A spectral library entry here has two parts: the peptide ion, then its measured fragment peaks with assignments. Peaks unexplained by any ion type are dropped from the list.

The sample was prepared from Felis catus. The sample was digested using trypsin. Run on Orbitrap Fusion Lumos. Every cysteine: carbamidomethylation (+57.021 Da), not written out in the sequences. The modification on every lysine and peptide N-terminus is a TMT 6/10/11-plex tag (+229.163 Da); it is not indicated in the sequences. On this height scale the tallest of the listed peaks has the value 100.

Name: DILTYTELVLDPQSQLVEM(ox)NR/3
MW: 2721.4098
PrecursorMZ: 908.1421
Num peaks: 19
136.075 31 Imm-Y
226.118 23 internal PQ
230.170 22 whole tag
458.280 23 b2
565.239 19 y4
571.367 40 b3
654.400 16 b4-H2O
664.308 15 y5
672.412 41 b4
835.474 27 b5
918.510 23 b6-H2O
936.524 14 b6
992.482 21 y8
1047.552 15 b7-H2O
1065.562 100 b7
1153.592 77 y10-CH4SO
1178.646 36 b8
1217.589 46 y10
1332.615 14 y11
Match confidence: confident

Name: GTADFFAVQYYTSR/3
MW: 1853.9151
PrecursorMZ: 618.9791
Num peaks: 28
101.070 4 Imm-Q
120.080 84 Imm-F
136.075 12 Imm-Y
158.092 3 y1-NH3
175.118 9 y1
228.134 6 internal VQ
230.170 6 whole tag
245.124 4 y2-NH3
262.150 6 y2
346.172 4 y3-NH3
363.198 11 y3
400.189 9 y6-H2O(2+)
509.235 4 y4-NH3
526.261 23 y4
574.303 76 b4
689.324 47 y5
693.375 9 a5
721.370 100 b5
799.371 5 y6-H2O
800.356 13 y6-NH3
817.382 48 y6
840.443 10 a6
868.438 37 b6
911.479 6 a7
916.450 24 y7
939.475 46 b7
987.486 17 y8
1038.541 5 b8
Match confidence: confident

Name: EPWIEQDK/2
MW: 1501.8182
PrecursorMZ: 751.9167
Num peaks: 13
230.170 100 whole tag
284.139 20 internal PW
331.217 34 a1
359.212 73 b1
376.275 59 y1
491.302 20 y2
619.361 27 y3
642.344 13 b3
748.403 28 y4
755.427 11 b4
861.485 29 y5
884.468 13 b5
1144.615 73 y7
Match confidence: confident